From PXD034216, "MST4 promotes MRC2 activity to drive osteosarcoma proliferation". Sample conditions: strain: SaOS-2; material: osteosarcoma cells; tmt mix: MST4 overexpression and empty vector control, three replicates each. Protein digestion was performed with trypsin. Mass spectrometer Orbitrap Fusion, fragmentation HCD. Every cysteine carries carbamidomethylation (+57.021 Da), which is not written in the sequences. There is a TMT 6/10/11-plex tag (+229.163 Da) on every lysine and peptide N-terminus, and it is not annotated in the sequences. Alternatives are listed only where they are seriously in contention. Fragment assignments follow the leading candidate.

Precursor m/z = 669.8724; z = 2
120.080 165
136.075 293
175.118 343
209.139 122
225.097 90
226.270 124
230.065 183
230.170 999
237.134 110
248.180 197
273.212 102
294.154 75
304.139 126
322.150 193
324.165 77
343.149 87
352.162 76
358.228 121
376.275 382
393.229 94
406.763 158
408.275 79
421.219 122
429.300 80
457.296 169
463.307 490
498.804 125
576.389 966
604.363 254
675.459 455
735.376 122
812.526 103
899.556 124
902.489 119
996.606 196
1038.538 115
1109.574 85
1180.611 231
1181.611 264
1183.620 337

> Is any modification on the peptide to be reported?
No, there is none to report.

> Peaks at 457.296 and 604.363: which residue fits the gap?
The residue mass of phenylalanine (F) is 147.068, which matches the gap of 147.067.

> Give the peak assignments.
y1 +R 175.118
y6 735.376
y9 +GVF 1038.538
b2 +AG 358.228
b3 +V 457.296
b4 +F 604.363
b7 +PSN 902.489
a1 273.212
a3 429.300
F immonium 120.080
Y immonium 136.075
cleaved tag 230.170

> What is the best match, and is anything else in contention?
AGVFPSNYVR
Match confidence: firm, 99%

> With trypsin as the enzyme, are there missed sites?
No.

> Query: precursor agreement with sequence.
Error in ppm: +0.6 (calculated m/z 669.8720).

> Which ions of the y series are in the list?
y1, y6 and y9.

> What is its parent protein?
Intersectin-1 (ITSN1, Q15811), residues 1047 to 1056.